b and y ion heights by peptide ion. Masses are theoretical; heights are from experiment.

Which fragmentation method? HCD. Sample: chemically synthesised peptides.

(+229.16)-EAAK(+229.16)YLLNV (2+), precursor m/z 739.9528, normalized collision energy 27
	624.3918 1.000 = b7^2
	681.4133 0.730 = b8^2
	567.8498 0.520 = b6^2
	511.3078 0.140 = b5^2
	359.2128 0.130 = b1
	429.7761 0.080 = b4^2
	232.1292 0.050 = y2
	430.2499 0.050 = b2
	501.2870 0.040 = b3
	1120.6927 0.040 = y8
	858.5449 0.030 = b4
	345.2133 0.020 = y3
	978.6185 0.020 = y6
	1021.6083 0.020 = b5
	1049.6556 0.020 = y7
	1134.6923 0.020 = b6

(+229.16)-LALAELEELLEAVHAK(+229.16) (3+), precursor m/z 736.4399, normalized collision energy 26
	584.3718 1.000 = y3
	447.3128 0.620 = y2
	881.0034 0.550 = b14^2
	292.6895 0.480 = y3^2
	916.5220 0.410 = b15^2
	376.2757 0.340 = y1
	683.4402 0.340 = y4
	1098.6244 0.290 = b8
	754.4773 0.280 = y5
	883.5199 0.220 = y6
	1211.7085 0.190 = b9
	377.7423 0.180 = y5^2
	442.2636 0.170 = y6^2
	342.2237 0.110 = y4^2
	840.5392 0.110 = b6
	996.6039 0.110 = y7
	498.8056 0.100 = y7^2
	1623.9407 0.100 = b13
	969.5818 0.090 = b7
	1453.8351 0.090 = b11
	555.3477 0.080 = y8^2
	619.8690 0.070 = y9^2
	933.0327 0.070 = y15^2
	1324.7925 0.070 = b10
	740.9323 0.060 = y11^2
	1524.8722 0.060 = b12
	343.2543 0.050 = b1
	527.3754 0.050 = b3
	840.9721 0.050 = y13^2
	897.5142 0.050 = y14^2
	414.2914 0.040 = b2
	598.4125 0.040 = b4
	805.4536 0.040 = y12^2

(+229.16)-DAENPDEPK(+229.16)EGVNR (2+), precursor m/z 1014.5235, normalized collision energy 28
	842.4286 1.000 = y13^2
	871.3995 1.000 = b6
	1157.6476 0.550 = y8
	1028.6050 0.500 = y7
	659.3198 0.420 = b4
	1000.4421 0.410 = b7
	545.2769 0.320 = b3
	445.2518 0.310 = y4
	579.3275 0.210 = y8^2
	345.1971 0.200 = b1
	742.3887 0.180 = y11^2
	1369.7273 0.140 = y10
	175.1190 0.110 = y1
	416.2343 0.110 = b2
	685.3673 0.090 = y10^2
	514.8062 0.050 = y7^2
	1483.7703 0.050 = y11
	574.2944 0.040 = y5
	806.9100 0.040 = y12^2
	927.4677 0.040 = b13^2

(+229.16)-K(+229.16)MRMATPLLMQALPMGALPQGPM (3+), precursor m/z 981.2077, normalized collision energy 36
	916.0297 1.000 = b12^2
	972.5717 0.710 = b13^2
	529.2439 0.700 = y5
	880.5111 0.680 = b11^2
	247.1111 0.440 = y2
	750.9615 0.310 = b9^2
	304.1326 0.300 = y3
	816.4818 0.260 = b10^2
	1150.6476 0.170 = b17^2
	694.4196 0.130 = b8^2
	1115.1290 0.130 = b16^2
	1207.1897 0.060 = b18^2
	432.1911 0.050 = y4
	642.3279 0.050 = y6
	1086.6183 0.050 = b15^2
	1177.6949 0.040 = b6
	589.3511 0.030 = b6^2
	587.4281 0.020 = b1
	998.4798 0.020 = y10

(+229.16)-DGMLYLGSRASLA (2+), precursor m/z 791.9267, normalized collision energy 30
	345.1971 1.000 = b1
	747.4028 0.750 = b12^2
	809.4065 0.700 = b5
	1238.6561 0.670 = y12
	611.8262 0.600 = b9^2
	646.3431 0.460 = b4
	690.8608 0.450 = b11^2
	533.2591 0.440 = b3
	922.4905 0.430 = b6
	774.4468 0.350 = y8
	937.5101 0.350 = y9
	661.3628 0.310 = y7
	402.2186 0.240 = b2
	647.3448 0.230 = b10^2
	1050.5942 0.210 = y10
	203.1390 0.120 = y2
	979.5120 0.110 = b7
	1066.5441 0.100 = b8
	604.3413 0.060 = y6
	1181.6348 0.060 = y11

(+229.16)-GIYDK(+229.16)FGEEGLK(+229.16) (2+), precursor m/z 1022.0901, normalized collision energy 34
	683.4108 1.000 = y8^2
	678.3660 0.760 = b4
	376.2757 0.680 = y1
	546.3813 0.530 = y3
	400.2757 0.300 = b2
	861.4879 0.280 = y6
	675.4238 0.250 = y4
	1008.5563 0.230 = y7
	1035.6239 0.200 = b5
	287.1917 0.190 = b1
	1365.8142 0.190 = y8
	563.3391 0.150 = b3
	749.4031 0.110 = b9^2
	1182.6923 0.110 = b6
	1368.7563 0.110 = b8
	822.4559 0.090 = y10^2
	489.3598 0.080 = y2
	777.9139 0.080 = b10^2
	804.4664 0.070 = y5
	1497.7990 0.070 = b9
	740.9242 0.060 = y9^2
	834.4559 0.060 = b11^2
	878.9979 0.060 = y11^2
	1239.7137 0.040 = b7
	1554.8204 0.040 = b10

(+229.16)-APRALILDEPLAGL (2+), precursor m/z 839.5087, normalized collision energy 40
	540.3423 1.000 = b8^2
	604.8636 0.270 = b9^2
	653.3900 0.250 = b10^2
	1079.6775 0.180 = b8
	189.1234 0.080 = y2
	301.2073 0.080 = b1
	1208.7201 0.070 = b9
	482.8289 0.060 = b7^2
	709.9321 0.060 = b11^2
	132.1019 0.050 = y1
	470.2973 0.030 = y5
	851.5665 0.030 = b6
	260.1605 0.020 = y3
	554.3612 0.020 = b3
	738.4824 0.020 = b5
	964.6505 0.020 = b7
	745.4506 0.010 = b12^2

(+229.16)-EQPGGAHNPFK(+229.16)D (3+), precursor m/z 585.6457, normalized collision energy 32
	735.4238 1.000 = y4
	586.3065 0.870 = y9^2
	510.7567 0.740 = b8^2
	769.4042 0.560 = b6
	453.7352 0.510 = b7^2
	849.4668 0.220 = y5
	698.3671 0.170 = b5
	491.3027 0.150 = y2
	487.2714 0.130 = b2
	638.3711 0.110 = y3
	368.2156 0.100 = y4^2
	906.4631 0.070 = b7
	493.7665 0.060 = y6^2
	359.2128 0.050 = b1
	559.2830 0.040 = b9^2
	641.3456 0.040 = b4
	1020.5060 0.040 = b8
	425.2370 0.030 = y5^2
	634.8329 0.020 = y10^2
	632.8173 0.010 = b10^2
	986.5257 0.010 = y6

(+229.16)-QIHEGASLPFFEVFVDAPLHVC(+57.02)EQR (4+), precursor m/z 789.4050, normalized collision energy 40
	397.7216 1.000 = b5^2
	1038.5149 0.779 = y8
	1109.5520 0.640 = y9
	471.3128 0.616 = b2
	120.0811 0.570 = imm. F
	369.2108 0.546 = b4^2
	433.2401 0.535 = b6^2
	304.6895 0.465 = b3^2
	476.7561 0.442 = b7^2
	1224.5790 0.442 = y10
	608.3718 0.360 = b3
	358.2288 0.349 = b1
	691.3192 0.326 = y5
	828.3781 0.326 = y6
	303.1775 0.244 = y2
	1470.7158 0.233 = y12
	592.2508 0.221 = y4
	1065.5890 0.221 = b8
	1323.6473 0.221 = y11
	865.4730 0.209 = b6
	952.5049 0.209 = b7
	533.2982 0.198 = b8^2
	737.4144 0.198 = b4
	794.4358 0.163 = b5
	414.6927 0.151 = y6^2
	655.3588 0.151 = b10^2
	175.1190 0.140 = y1
	519.7611 0.128 = y8^2
	941.4622 0.128 = y7
	555.2797 0.105 = y9^2
	581.8245 0.058 = b9^2
	1569.7842 0.058 = y13
	432.2201 0.047 = y3
	612.7932 0.047 = y10^2
	662.3273 0.047 = y11^2
	735.8616 0.047 = y12^2
	728.8929 0.035 = b11^2
	1698.8268 0.035 = y14
	471.2347 0.023 = y7^2
	785.3958 0.023 = y13^2

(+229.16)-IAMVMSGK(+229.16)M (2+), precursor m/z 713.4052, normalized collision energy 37
	1083.5562 1.000 = y8
	545.3318 0.830 = b3
	782.4102 0.760 = y5
	343.2543 0.680 = b1
	414.2914 0.650 = b2
	644.4003 0.620 = b4
	651.3697 0.520 = y4
	881.4786 0.460 = y6
	1012.5191 0.460 = y7
	775.4408 0.420 = b5
	564.3377 0.290 = y3
	862.4728 0.240 = b6
	638.8797 0.170 = b8^2
	507.3162 0.130 = y2
	919.4943 0.110 = b7

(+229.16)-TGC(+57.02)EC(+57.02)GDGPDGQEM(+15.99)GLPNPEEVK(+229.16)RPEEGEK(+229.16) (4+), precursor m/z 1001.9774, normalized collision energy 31
	1048.5730 1.000 = y14^2
	1009.3917 0.400 = b7
	699.3845 0.343 = y14^3
	943.0252 0.200 = y12^2
	1066.4131 0.200 = b8
	1278.4928 0.171 = b10
	837.3433 0.143 = b5
	677.3126 0.114 = b4
	1133.6259 0.114 = y16^2
	894.3647 0.086 = b6
	999.5060 0.086 = y23^3
	548.2700 0.057 = b3
	629.0192 0.057 = y12^3
	909.8057 0.057 = y20^3
	917.4777 0.057 = y6
	1207.1436 0.057 = y17^2
	1335.5143 0.057 = b11
	1463.5729 0.057 = b12
	331.2179 0.029 = b1
	376.2757 0.029 = y1
	562.3398 0.029 = y3
	691.3824 0.029 = y4
	829.9775 0.029 = y10^2
	1105.1151 0.029 = y15^2
	1271.6648 0.029 = y18^2

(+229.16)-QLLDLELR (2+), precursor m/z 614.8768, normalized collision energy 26
	288.2030 1.000 = y2
	530.3297 0.720 = y4
	699.4238 0.570 = b4
	941.5505 0.420 = b6
	175.1190 0.240 = y1
	358.2288 0.160 = b1
	471.3128 0.080 = b2
	584.3969 0.070 = b3
	1054.6345 0.070 = b7
	812.5079 0.060 = b5
	871.5247 0.060 = y7
	645.3566 0.030 = y5
	758.4407 0.020 = y6
	417.2456 0.010 = y3